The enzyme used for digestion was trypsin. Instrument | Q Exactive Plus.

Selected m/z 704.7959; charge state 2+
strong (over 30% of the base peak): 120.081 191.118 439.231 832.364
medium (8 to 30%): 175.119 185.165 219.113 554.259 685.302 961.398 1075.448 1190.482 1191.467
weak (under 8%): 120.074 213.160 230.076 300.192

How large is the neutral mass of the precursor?
That works out to 1407.577 Da: (m/z − 1.00728) × 2.

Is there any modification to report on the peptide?
Nope.

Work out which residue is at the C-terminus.
Arginine (R)

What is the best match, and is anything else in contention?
{"FADNEFMDTYR": "very high"}

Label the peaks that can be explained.
y1	175.119
y3	439.231
y4	554.259
y5	685.302
y6	832.364
y7	961.398
y8	1075.448
y9	1190.482
b2	219.113
a2	191.118
DN internal	230.076
imm. F	120.081

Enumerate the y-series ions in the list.
y1, y3, y4, y5, y6, y7, y8 and y9.

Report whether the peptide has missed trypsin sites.
Zero.

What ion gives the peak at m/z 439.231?
m/z 439.231 = y3; the last 3 residues (TYR), charge 1+.

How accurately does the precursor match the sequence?
Calculated m/z 704.7955 implies an error of +0.5 ppm.